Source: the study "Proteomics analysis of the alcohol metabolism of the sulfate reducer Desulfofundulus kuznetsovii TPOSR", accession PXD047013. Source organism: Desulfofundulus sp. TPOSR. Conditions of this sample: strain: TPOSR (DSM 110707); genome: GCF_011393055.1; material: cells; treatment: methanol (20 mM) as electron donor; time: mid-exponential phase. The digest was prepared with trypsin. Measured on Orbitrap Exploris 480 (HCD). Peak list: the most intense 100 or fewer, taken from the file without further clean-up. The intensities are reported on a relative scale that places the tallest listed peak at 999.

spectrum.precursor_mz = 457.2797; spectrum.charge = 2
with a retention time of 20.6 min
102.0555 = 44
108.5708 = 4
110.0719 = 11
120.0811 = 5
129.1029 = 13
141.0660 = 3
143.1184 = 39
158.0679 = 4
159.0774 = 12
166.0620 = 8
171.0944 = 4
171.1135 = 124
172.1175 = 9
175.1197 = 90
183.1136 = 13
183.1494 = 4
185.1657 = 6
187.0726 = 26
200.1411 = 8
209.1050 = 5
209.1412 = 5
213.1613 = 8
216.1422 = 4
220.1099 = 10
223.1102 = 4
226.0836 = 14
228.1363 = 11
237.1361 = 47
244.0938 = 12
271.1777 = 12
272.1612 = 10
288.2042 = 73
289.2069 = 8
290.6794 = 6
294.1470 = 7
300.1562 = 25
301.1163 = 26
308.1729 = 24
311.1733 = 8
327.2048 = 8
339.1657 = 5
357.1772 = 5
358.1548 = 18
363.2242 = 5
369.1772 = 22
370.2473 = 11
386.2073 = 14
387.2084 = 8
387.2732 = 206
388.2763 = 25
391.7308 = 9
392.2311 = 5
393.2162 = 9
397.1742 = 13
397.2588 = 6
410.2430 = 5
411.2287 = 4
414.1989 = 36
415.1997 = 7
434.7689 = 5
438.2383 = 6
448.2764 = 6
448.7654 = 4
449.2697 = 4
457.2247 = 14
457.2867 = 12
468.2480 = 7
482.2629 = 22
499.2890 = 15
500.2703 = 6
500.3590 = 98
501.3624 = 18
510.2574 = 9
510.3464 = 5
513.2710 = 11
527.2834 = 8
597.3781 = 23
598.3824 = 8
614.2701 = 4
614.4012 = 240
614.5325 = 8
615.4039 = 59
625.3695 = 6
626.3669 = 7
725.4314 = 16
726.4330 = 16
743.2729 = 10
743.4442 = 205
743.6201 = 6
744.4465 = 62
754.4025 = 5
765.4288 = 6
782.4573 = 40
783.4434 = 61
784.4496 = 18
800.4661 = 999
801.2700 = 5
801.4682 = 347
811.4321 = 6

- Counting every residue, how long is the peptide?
  Its length is 8 residues.

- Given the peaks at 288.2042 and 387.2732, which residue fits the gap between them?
  The gap is 99.0690, which matches valine (V), residue mass 99.0684.

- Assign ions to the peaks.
  800.4661 y7, 801.4682 y7 iso1, 614.4012 y5, 387.2732 y3, 743.4442 y6, 171.1135 b2, 500.3590 y4, 175.1197 y1, 288.2042 y2, 744.4465 y6 iso1, 783.4434 y7-NH3, 615.4039 y5 iso1, 102.0555 imm E, 782.4573 y7-H2O, 143.1184 a2, 414.1989 b4, 187.0726 internal GE, 301.1163 internal GEN, 300.1562 b3, 388.2763 y3 iso1, 597.3781 y5-NH3, 784.4496 y7-NH3 iso1, 501.3624 y4 iso1, 725.4314 y6-H2O, 499.2890 a5, 386.2073 a4, 226.0836 internal EN-H2O, 397.1742 b4-NH3, 271.1777 y2-NH3, 244.0938 internal EN, 159.0774 internal GE-CO, 228.1363 internal NI, 370.2473 y3-NH3, 272.1612 a3, 172.1175 b2 iso1, 510.2574 b5-NH3, 391.7308 y7-H2O++, 200.1411 internal NI-CO, 327.2048 internal NIV, 213.1613 internal IV, 527.2834 b5, 387.2084 a4 iso1, 598.3824 y5-NH3 iso1, 289.2069 y2 iso1, 415.1997 b4 iso1, 448.2764 parent-H2O++, 185.1657 internal IV-CO, 392.2311 y7-H2O++ iso1, 339.1657 internal ENI-H2O, 357.1772 internal ENI, 363.2242 y6-H2O++, 448.7654 parent-NH3++, 449.2697 parent-NH3++ iso1

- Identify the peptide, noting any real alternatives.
  IGENIVIR
Estimated probability: 0.99

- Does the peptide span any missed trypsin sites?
  There are none.